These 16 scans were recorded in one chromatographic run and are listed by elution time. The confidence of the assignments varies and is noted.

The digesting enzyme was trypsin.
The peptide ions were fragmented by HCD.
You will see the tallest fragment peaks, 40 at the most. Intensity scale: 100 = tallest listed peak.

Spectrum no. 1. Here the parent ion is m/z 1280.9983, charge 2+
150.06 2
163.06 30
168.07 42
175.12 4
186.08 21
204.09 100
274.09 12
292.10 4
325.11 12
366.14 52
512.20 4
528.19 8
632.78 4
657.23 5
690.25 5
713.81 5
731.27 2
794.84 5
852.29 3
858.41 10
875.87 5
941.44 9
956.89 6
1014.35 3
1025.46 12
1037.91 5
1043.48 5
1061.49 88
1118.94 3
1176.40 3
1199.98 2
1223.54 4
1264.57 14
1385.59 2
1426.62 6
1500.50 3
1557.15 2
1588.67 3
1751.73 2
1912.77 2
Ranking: none found

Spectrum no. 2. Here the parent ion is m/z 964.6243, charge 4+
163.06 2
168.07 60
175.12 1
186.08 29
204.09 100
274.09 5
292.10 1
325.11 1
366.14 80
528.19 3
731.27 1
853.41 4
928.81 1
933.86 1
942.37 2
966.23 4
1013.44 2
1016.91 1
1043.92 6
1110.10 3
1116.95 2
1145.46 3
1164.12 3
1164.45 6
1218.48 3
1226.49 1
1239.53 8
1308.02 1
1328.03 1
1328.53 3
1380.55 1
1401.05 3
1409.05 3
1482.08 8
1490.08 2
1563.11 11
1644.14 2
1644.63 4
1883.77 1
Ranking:
- GPNC(+57.02)SEPEC(+57.02)PGNC(+57.02)HLR with an N-glycan of about 1972 Da, composition not settled (90%)
Assignments:
168.07: oxonium HexNAc-2H2O
175.12: y1
186.08: oxonium HexNAc-H2O
204.09: oxonium HexNAc
366.14: oxonium HexHexNAc
528.19: oxonium Hex2HexNAc
853.41: y7
942.37: Y0^2
1013.44: y8
1043.92: Y1^2
1116.95: Y1+Fuc^2
1145.46: Y2^2
1218.48: Y2+Fuc^2
1226.49: Y3^2
1239.53: y10
1883.77: Y0

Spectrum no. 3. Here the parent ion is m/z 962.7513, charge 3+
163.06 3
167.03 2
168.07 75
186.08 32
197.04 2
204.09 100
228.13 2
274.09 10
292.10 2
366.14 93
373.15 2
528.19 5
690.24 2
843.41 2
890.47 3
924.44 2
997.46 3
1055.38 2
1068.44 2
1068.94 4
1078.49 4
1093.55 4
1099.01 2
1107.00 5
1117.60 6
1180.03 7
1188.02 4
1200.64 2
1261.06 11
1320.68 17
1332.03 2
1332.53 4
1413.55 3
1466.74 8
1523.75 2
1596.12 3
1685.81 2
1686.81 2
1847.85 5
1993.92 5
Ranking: unidentified

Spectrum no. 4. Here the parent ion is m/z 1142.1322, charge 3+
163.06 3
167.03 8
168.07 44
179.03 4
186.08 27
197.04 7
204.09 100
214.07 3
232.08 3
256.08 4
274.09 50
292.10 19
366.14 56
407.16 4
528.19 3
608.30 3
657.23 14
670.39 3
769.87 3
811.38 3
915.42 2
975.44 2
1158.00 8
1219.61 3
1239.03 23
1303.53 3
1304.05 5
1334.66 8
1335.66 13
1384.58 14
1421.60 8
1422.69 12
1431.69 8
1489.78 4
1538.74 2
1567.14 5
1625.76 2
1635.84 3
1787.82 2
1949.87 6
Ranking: no peptide assigned

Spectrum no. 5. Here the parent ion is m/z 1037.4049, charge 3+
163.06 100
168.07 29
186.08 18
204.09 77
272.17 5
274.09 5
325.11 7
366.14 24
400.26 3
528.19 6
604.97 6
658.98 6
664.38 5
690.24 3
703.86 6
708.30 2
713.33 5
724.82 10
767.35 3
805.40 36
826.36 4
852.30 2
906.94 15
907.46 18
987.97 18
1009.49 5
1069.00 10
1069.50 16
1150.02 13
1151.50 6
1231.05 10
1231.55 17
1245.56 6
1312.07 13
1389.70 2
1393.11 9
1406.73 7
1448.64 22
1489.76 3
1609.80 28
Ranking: unassigned

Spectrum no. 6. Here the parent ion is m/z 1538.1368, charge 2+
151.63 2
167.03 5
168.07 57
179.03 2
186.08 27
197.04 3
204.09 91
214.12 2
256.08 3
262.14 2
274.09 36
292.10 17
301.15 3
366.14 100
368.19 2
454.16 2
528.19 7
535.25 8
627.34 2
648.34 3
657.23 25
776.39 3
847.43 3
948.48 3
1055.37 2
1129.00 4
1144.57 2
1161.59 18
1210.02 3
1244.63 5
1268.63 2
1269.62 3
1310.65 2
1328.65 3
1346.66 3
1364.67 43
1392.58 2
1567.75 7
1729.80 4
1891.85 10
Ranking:
- NVTAQIC(+57.02)IDK plus an N-glycan near 1914 Da; its composition is open (90%)
Assignments:
168.07: oxonium HexNAc-2H2O
186.08: oxonium HexNAc-H2O
204.09: oxonium HexNAc
214.12: b2
262.14: y2
274.09: oxonium NeuAc-H2O
292.10: oxonium NeuAc
301.15: internal-TAQ
366.14: oxonium HexHexNAc
368.19: b4-H2O
528.19: oxonium Hex2HexNAc
535.25: y4
627.34: b6
648.34: y5
657.23: oxonium HexHexNAcNeuAc
776.39: y6
847.43: y7
948.48: y8
1161.59: Y0
1364.67: Y1
1567.75: Y2
1729.80: Y3
1891.85: Y4

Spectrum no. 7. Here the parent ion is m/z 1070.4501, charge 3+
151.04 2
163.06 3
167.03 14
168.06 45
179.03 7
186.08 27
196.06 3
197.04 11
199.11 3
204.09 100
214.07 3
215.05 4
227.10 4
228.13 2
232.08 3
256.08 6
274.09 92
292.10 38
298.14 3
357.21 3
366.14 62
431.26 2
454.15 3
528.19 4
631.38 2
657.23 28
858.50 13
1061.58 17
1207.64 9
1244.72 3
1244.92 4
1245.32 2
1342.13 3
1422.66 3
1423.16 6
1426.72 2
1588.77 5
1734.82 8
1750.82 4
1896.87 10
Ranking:
- N(+2350.83)LSIQVGK (90%)
Assignments:
168.06: oxonium HexNAc-2H2O
186.08: oxonium HexNAc-H2O
204.09: oxonium HexNAc
228.13: b2
274.09: oxonium NeuAc-H2O
292.10: oxonium NeuAc
298.14: b3-NH3
366.14: oxonium HexHexNAc
431.26: y4
528.19: oxonium Hex2HexNAc
631.38: y6
657.23: oxonium HexHexNAcNeuAc
858.50: Y0
1061.58: Y1
1207.64: Y1+Fuc
1426.72: Y3
1588.77: Y4
1750.82: Y5

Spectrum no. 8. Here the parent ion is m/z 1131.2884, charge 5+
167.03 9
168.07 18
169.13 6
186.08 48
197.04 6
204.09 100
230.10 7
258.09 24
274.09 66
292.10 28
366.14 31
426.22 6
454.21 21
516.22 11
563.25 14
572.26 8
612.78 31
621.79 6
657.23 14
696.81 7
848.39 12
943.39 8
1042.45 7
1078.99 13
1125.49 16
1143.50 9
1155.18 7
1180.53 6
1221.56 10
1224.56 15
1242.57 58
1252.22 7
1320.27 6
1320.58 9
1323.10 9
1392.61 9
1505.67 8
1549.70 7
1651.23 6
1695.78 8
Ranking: unknown

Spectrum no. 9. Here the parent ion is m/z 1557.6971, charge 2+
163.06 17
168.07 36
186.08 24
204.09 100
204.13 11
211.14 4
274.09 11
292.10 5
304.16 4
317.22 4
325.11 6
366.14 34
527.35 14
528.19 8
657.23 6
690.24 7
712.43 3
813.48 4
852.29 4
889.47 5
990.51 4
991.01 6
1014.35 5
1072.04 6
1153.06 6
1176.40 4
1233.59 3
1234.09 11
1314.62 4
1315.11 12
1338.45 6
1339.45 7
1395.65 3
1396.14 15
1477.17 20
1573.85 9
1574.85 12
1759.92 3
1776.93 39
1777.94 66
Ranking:
- GVFITNETGQPLIGK plus an N-glycan near 1541 Da; its composition is open (90%)
Assignments:
168.07: oxonium HexNAc-2H2O
186.08: oxonium HexNAc-H2O
204.09: oxonium HexNAc
204.13: y2
211.14: internal-PL
304.16: b3
317.22: y3
366.14: oxonium HexHexNAc
527.35: y5
528.19: oxonium Hex2HexNAc
712.43: y7
813.48: y8
990.51: Y2^2
991.01: Y2^2+i
1233.59: Y5^2
1573.85: Y0
1574.85: Y0+i
1776.93: Y1
1777.94: Y1+i

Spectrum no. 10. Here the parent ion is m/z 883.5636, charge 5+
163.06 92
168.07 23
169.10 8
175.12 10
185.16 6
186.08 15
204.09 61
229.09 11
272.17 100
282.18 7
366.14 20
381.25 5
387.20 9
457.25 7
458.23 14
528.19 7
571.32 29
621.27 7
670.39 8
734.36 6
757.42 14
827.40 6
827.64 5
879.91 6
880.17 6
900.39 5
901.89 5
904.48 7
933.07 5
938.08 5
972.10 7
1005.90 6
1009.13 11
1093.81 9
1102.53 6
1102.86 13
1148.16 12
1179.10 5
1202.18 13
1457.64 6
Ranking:
- HNN(+1702.58)DTQHIWESDSNEFSVIADPR (90%)
Assignments:
168.07: oxonium HexNAc-2H2O
175.12: y1
186.08: oxonium HexNAc-H2O
204.09: oxonium HexNAc
229.09: internal-NN
272.17: y2
366.14: oxonium HexHexNAc
387.20: y3
458.23: y4
528.19: oxonium Hex2HexNAc
571.32: y5
670.39: y6
757.42: y7
904.48: y8
972.10: Y1^3
1093.81: Y3^3
1457.64: Y1^2

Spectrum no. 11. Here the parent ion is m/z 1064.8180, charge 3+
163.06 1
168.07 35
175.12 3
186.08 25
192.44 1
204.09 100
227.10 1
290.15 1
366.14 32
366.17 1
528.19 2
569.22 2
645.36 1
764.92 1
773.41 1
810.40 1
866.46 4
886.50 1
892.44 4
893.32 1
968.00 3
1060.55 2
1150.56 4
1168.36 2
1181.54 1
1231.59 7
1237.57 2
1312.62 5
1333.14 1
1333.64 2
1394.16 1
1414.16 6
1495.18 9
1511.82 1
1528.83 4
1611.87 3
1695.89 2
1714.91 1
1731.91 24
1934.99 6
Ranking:
- LGALN(+1663.61)SSLQLLEDR (90%)
Assignments:
168.07: oxonium HexNAc-2H2O
175.12: y1
186.08: oxonium HexNAc-H2O
204.09: oxonium HexNAc
290.15: y2
366.14: oxonium HexHexNAc
528.19: oxonium Hex2HexNAc
645.36: y5
764.92: Y0^2
773.41: y6
886.50: y7
968.00: Y2^2
1060.55: y9
1528.83: Y0
1731.91: Y1
1934.99: Y2

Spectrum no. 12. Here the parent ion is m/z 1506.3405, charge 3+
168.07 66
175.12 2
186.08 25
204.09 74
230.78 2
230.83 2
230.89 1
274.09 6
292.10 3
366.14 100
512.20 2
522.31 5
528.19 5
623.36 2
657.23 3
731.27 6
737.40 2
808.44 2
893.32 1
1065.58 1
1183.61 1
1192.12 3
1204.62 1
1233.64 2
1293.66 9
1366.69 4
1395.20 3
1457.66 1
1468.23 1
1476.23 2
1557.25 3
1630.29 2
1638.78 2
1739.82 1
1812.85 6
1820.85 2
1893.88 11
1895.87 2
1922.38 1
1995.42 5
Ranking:
- LGLSFNSISAVDNGSLANTPHLR with an N-glycan of about 2134 Da, composition not settled (90%)
Assignments:
168.07: oxonium HexNAc-2H2O
175.12: y1
186.08: oxonium HexNAc-H2O
204.09: oxonium HexNAc
366.14: oxonium HexHexNAc
512.20: oxonium HexHexNAcFuc
522.31: y4
528.19: oxonium Hex2HexNAc
623.36: y5
737.40: y6
808.44: y7
1065.58: y10
1192.12: Y0^2
1204.62: b12
1293.66: Y1^2
1366.69: Y1+Fuc^2
1395.20: Y2^2
1468.23: Y2+Fuc^2
1476.23: Y3^2
1557.25: Y4^2

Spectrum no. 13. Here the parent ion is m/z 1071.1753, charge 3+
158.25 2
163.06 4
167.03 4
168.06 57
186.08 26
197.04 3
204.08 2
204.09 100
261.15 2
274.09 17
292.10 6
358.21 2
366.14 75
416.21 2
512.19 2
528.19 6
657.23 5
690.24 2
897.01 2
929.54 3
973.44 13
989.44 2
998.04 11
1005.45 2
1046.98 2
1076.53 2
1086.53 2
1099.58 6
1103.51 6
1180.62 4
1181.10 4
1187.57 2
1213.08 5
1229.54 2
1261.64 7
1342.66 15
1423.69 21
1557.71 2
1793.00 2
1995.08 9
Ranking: not identified

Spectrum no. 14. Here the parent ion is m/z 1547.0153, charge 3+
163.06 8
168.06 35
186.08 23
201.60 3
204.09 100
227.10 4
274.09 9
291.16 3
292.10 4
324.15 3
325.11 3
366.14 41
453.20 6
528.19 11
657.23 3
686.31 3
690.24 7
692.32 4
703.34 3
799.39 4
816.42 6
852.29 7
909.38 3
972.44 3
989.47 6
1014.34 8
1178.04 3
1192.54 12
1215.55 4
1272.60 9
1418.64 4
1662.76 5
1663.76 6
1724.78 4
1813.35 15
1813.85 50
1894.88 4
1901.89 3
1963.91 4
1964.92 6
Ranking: none found

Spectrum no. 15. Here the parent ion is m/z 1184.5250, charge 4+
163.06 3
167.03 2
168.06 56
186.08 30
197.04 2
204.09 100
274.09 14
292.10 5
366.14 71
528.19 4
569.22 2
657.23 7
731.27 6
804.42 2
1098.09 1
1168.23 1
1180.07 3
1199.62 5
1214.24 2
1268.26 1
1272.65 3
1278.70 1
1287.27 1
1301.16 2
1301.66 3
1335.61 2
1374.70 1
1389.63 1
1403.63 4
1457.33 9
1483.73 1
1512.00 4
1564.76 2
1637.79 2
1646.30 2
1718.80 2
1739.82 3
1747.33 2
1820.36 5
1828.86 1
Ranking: none found

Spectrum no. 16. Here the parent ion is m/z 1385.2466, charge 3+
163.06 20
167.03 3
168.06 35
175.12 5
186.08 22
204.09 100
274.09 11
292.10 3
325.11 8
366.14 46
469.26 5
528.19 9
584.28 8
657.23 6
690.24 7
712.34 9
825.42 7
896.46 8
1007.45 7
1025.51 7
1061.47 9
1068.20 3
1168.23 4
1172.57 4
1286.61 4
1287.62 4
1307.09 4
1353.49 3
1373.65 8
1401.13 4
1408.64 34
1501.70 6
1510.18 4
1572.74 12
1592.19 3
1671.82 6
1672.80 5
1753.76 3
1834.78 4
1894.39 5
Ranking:
- FYATNDTEVAQSNFEALQDFFR plus an N-glycan near 1541 Da; its composition is open (90%)
Assignments:
168.06: oxonium HexNAc-2H2O
175.12: y1
186.08: oxonium HexNAc-H2O
204.09: oxonium HexNAc
366.14: oxonium HexHexNAc
469.26: y3
528.19: oxonium Hex2HexNAc
584.28: y4
712.34: y5
825.42: y6
896.46: y7
1025.51: y8
1172.57: y9
1286.61: y10
1287.62: y10+i
1307.09: Y0^2
1373.65: y11
1408.64: Y1^2
1501.70: y12
1510.18: Y2^2
1572.74: y13
1671.82: y14